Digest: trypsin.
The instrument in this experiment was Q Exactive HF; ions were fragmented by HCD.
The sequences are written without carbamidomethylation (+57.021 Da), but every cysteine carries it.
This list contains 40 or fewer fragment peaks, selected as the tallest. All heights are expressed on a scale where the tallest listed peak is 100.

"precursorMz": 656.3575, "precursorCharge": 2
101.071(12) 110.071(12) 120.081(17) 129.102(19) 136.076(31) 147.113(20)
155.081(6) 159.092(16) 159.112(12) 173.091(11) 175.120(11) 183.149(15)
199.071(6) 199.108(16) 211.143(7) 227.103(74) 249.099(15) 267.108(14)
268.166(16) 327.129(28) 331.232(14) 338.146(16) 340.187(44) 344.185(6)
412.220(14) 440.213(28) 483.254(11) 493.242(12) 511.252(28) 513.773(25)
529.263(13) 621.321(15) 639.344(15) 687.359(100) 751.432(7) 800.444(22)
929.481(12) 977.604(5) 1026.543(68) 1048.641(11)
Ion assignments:
- 155.081: b2-H2O
- 173.091: b2
- 175.120: y1
- 268.166: b3-H2O
- 340.187: internal-LPE
- 344.185: y7^2
- 513.773: y10^2
- 687.359: y7
- 800.444: y8
- 929.481: y9
- 1026.543: y10
Potential peptides:
* ATLPELPAAMAAR (confidence 0.99)
Chemical formula: C57H98N16O17S
Theoretical neutral mass: 1310.7017 Da
Bond coverage: 6 of 12
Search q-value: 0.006
Observed mass: 1310.700 Da
Residues the ladder does not order: A1-T2, P7-A12